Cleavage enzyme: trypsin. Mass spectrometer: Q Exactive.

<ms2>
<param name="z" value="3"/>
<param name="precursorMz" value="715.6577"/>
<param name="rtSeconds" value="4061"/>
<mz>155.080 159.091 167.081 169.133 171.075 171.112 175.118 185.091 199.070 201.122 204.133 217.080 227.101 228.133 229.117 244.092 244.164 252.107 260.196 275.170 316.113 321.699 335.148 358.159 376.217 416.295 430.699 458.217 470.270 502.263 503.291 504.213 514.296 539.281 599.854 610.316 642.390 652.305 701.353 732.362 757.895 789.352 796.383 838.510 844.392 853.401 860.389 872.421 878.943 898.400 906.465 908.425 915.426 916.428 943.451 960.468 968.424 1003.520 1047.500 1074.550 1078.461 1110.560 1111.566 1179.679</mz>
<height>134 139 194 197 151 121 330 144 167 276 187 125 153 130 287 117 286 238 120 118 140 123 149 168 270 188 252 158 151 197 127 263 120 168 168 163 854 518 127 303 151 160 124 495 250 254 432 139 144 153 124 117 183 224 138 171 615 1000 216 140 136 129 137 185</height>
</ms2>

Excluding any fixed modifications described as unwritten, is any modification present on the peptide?
Reportable modification: yes; oxidation on M2 and oxidation on M9.

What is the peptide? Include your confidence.
  IM(ox)RGEADAM(ox)AVDGGEAYTAGK | 99%

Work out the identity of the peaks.
204.133 y(2) +GK
275.170 y(3) +A
376.217 y(4) +T
539.281 y(5) +Y
610.316 y(6) +A
796.383 y(8) +GE
853.401 y(9) +G
968.424 y(10) +D
789.352 b(7)
860.389 b(8) +A
430.699 b(8)++
504.213 b(9)++ +M(ox)
1078.461 b(10) +A
229.117 b(4)-NH3++
244.092 int GGE
316.113 int EAD
Probable co-eluting peptide: ESLDSTHSQLSDLNDQVTR (3+, m/z 715.68): y(1) 175.118, b(2) 217.080, y(4) 503.291, y(6) 732.362, y(8) 960.468, y(9) 1047.500